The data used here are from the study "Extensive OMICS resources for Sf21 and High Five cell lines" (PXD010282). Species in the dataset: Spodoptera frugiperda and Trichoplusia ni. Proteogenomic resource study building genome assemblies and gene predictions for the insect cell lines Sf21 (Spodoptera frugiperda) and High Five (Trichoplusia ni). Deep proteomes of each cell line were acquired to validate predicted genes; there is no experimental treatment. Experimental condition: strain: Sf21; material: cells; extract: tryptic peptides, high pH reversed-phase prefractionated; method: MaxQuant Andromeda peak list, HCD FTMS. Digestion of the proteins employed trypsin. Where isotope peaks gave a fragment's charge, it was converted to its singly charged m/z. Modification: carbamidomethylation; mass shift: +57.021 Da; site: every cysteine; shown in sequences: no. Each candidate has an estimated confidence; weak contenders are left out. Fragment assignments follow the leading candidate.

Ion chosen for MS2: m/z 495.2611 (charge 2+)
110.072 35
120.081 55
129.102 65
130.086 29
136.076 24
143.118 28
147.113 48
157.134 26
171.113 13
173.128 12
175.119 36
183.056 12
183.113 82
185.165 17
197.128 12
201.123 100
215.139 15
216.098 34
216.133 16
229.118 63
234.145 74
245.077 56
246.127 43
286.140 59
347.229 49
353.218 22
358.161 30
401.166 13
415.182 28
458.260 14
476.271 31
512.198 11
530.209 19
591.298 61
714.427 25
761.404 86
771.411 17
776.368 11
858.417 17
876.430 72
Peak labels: 129.102 = y1-H2O; 130.086 = y1-NH3; 143.118 = int(GI-CO); 147.113 = y1; 171.113 = int(GI); 201.123 = a2; 216.133 = y2-H2O; 229.118 = b2; 234.145 = y2; 245.077 = int(DE); 286.140 = b3; 347.229 = y3; 358.161 = int(IDE); 401.166 = int(DGID); 415.182 = int(GIDE); 458.260 = y4-H2O; 476.271 = y4; 591.298 = y5; 761.404 = y7; 858.417 = y8-H2O; 876.430 = y8
ID: LDGIDELSK (confident)
PTMs: none
Molecular formula: C42H72N10O17
Matched intensity: 65%
Observed mass: 988.508 Da
Order not shown by the fragments: none